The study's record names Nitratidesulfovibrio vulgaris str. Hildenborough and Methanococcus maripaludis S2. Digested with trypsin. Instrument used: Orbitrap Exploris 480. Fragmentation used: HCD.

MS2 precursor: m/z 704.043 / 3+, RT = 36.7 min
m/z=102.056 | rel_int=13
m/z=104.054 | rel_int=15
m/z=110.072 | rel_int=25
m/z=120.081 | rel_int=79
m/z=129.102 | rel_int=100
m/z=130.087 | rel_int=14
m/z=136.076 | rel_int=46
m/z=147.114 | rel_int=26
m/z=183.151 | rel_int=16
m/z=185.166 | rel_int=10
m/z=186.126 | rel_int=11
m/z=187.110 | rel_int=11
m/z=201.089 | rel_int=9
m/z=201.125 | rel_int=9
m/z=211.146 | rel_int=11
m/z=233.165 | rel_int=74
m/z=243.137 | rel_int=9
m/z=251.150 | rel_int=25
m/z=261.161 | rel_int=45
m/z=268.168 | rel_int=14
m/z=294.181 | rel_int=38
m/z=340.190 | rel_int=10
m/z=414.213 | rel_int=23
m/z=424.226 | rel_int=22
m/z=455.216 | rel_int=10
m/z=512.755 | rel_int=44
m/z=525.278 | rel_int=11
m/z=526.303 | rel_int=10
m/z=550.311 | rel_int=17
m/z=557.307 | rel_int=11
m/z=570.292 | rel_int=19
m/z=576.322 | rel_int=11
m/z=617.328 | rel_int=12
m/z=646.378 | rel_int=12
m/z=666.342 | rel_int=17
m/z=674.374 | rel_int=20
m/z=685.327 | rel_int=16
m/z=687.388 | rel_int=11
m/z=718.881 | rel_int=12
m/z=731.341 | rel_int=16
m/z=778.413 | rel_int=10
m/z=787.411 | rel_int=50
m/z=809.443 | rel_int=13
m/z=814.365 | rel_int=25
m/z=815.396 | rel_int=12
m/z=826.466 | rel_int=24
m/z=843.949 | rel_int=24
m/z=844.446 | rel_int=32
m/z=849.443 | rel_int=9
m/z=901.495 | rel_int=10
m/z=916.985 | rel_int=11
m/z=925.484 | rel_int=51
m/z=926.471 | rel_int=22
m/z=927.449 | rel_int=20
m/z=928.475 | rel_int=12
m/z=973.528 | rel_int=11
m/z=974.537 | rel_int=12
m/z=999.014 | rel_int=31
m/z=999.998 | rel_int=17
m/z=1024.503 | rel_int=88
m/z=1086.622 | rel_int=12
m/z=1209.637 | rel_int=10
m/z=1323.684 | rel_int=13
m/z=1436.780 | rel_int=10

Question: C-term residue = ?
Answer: The residue is lysine (K).

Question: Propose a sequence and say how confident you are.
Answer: IFYLHLNGKPLEDFEFK, probability 99%

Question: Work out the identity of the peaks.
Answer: y1 +K = 147.11, y2 +F = 294.18, y4 +FE = 570.29, y5 +D = 685.33, y6 +E = 814.37, y7 +L = 927.45, y8 +P = 1024.50, y8++ = 512.76, y10 +GK = 1209.64, y11 +N = 1323.68, y12++ +L = 718.88, y13++ +H = 787.41, y14++ +L = 843.95, y15++ +Y = 925.48, y15+++ = 617.33, y16++ +F = 999.01, y16+++ = 666.34, b2 +IF = 261.16, b3 +Y = 424.23, b5 +LH = 674.37, b7 +LN = 901.50, b9 +GK = 1086.62, b14++ = 844.45, y1-H2O = 129.10, y1-NH3 = 130.09, y7-H2O++ = 455.22, y13-H2O++ = 778.41, a2 = 233.17, a5 = 646.38, int PL-CO = 183.15, int GK = 186.13, int PL = 211.15, int LE = 243.14, int LH = 251.15, int PLE = 340.19, int YLH = 414.21, immonium E = 102.06, immonium H = 110.07, immonium F = 120.08, immonium Y = 136.08